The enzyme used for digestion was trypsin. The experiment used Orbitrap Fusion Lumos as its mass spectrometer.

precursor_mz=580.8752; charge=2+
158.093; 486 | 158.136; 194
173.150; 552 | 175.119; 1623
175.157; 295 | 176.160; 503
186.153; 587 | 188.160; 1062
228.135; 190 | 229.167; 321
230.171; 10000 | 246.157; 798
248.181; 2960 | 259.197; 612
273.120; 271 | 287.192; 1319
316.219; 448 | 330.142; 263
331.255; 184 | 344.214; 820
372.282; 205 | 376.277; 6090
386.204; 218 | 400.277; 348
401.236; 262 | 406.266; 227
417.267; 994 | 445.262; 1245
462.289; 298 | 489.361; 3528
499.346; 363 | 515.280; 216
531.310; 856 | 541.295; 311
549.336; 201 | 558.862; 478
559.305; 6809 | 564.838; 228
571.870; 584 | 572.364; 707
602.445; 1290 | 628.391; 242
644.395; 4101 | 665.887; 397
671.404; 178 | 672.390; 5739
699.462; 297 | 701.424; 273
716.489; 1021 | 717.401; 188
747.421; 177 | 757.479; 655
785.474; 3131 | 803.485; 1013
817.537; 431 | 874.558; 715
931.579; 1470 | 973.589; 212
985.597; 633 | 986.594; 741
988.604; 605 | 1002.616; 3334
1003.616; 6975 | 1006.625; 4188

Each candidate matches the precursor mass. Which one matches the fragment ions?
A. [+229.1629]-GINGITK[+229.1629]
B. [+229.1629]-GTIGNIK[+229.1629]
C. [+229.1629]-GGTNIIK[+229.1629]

Answer: C ([+229.1629]-GGTNIIK[+229.1629]). Match counts for b and y ions: 5 for A, 6 for B and 12 for C.

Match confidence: confident
Assignments:
376.277: y1+
489.361: y2+
602.445: y3+
716.489: y4+
817.537: y5+
874.558: y6+
287.192: b1+
344.214: b2+
445.262: b3+
559.305: b4+
672.390: b5+
785.474: b6+
699.462: y4-NH3+
541.295: b4-H2O+
259.197: a1+
316.219: a2+
417.267: a3+
531.310: a4+
644.395: a5+
757.479: a6+
571.870: precursor-H2O++
572.364: precursor-NH3++
228.135: internal NI
273.120: internal GTN
386.204: internal GTNI
230.171: cleaved tag